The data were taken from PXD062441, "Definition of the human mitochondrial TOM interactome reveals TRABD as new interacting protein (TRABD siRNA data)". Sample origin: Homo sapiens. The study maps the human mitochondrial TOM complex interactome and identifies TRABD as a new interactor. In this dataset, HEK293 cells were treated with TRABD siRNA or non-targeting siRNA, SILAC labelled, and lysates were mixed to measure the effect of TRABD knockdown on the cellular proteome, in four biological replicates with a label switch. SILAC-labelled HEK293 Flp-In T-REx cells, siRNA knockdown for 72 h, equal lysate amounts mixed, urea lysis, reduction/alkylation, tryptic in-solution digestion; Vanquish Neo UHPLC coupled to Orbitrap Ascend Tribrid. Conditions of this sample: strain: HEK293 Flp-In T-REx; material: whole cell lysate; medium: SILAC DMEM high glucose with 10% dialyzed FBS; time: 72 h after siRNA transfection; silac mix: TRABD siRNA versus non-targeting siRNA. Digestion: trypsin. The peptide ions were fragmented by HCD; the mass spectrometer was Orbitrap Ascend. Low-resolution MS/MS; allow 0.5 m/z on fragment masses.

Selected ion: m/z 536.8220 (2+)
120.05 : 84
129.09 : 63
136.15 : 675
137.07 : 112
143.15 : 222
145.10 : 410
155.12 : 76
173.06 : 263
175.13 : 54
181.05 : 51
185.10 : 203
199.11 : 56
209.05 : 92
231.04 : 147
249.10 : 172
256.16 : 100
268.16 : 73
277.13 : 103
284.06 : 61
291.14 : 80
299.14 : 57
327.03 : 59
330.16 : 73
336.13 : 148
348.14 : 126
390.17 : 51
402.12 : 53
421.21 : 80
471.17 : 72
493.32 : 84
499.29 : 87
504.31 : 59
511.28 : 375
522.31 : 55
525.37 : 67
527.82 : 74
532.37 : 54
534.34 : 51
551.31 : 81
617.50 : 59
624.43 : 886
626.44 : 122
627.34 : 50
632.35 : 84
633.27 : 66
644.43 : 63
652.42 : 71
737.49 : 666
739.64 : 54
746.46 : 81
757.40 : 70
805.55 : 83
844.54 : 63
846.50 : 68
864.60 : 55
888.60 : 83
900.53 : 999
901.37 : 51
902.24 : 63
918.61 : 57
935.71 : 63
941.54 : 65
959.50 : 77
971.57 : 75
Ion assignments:
- y1 +K[Label:13C(6)15N(2)], 155.12
- y2 +L, 268.16
- y4 +PW, 551.31
- y5 +T, 652.42
- y7 +LV, 864.60
- y8 +A, 935.71
- b2 +HA, 209.05
- b4 +LV, 421.21
- b5 +T, 522.31
- b7 +PW, 805.55
- y4-NH3, 534.34
- y7-H2O, 846.50
- b5-H2O, 504.31
- b8-H2O, 900.53
- a2, 181.05
- precursor-H2O++, 527.82
- b8-H2O isotope, 901.37
Putative peptide: HALVTPWLK[Label:13C(6)15N(2)]
P(correct): 0.98
PTMs: a heavy SILAC label on K9; Matched intensity: 23%; Bonds covered: 6 of 8; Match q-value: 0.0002; From protein: E3 ubiquitin-protein ligase listerin (LTN1, O94822); Protein positions: 729-737; Residues whose order the peaks leave open: L3-V4, P6-W7